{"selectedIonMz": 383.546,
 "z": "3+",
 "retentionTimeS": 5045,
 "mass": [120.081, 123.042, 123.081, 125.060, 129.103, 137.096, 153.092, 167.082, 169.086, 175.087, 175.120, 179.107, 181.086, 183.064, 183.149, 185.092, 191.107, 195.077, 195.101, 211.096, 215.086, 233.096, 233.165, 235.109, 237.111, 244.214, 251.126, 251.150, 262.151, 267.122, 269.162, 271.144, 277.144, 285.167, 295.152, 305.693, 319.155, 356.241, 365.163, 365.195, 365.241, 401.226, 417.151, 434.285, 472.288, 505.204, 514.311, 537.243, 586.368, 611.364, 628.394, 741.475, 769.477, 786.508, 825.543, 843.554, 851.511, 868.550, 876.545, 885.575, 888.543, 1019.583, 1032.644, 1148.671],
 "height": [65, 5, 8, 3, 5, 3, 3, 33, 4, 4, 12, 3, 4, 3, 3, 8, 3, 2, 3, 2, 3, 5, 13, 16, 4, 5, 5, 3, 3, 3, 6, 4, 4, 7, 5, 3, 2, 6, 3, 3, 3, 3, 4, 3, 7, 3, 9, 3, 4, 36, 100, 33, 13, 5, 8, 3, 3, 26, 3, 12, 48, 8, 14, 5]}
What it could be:
  EMFLPLRSR | very strong
Elemental formula: C51H85N15O13S
Theoretical neutral mass: 1147.6172 Da
Share of listed intensity explained: 51%
Bond coverage: 6 of 8
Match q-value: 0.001
Species: Homo sapiens
What each peak is: 175.12 = y1, 262.15 = y2, 628.39 = y5, 741.48 = y6, 888.54 = y7, 1019.58 = y8, 401.23 = y3-NH3, 514.31 = y4-NH3, 611.36 = y5-NH3, 305.69 = y5-H2O(2+), 233.10 = a2, 120.08 = immonium F

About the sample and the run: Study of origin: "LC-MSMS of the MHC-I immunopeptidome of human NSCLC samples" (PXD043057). The sample derives from Homo sapiens. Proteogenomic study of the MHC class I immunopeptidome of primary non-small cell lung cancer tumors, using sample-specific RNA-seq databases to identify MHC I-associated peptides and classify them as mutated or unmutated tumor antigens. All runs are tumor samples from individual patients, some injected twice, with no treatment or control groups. The sample: material: lung tumor tissue; clinical group: non-small cell lung carcinoma; extract: MHC class I immunoprecipitation (W6/32), eluted peptides. Enzyme: none (no digestion step). Mass spectrometer: orbitrap.